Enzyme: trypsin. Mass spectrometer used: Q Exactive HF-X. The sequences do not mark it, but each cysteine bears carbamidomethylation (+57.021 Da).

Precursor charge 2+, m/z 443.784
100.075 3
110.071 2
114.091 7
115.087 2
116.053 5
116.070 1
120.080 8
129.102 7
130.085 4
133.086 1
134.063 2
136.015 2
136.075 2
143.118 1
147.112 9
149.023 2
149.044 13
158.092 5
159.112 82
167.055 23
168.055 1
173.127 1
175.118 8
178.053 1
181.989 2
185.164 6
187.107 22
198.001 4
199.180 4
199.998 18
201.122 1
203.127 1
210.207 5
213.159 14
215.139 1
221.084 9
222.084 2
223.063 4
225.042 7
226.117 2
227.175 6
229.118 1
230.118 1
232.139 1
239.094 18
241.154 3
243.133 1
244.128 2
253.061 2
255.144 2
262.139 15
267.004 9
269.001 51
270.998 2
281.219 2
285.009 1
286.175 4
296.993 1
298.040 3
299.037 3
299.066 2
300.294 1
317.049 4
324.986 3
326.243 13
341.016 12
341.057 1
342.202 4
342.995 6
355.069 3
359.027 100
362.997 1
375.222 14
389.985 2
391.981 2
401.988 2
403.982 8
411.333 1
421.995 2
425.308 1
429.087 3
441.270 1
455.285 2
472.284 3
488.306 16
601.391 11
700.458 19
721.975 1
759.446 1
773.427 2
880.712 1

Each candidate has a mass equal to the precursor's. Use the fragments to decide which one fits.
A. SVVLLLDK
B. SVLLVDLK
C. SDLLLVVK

SVVLLLDK, candidate A. The counts of b and y ions that match are 8 for A, 4 for B and 1 for C.

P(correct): 0.99
Fragment assignments:
- 129.102: y1-H2O
- 130.085: y1-NH3
- 147.112: y1
- 159.112: a2
- 187.107: b2
- 244.128: y2-H2O
- 262.139: y2
- 286.175: b3
- 326.243: internal VLL
- 342.202: internal LLD
- 375.222: y3
- 425.308: internal VVLL
- 455.285: internal LLLD
- 488.306: y4
- 601.391: y5
- 700.458: y6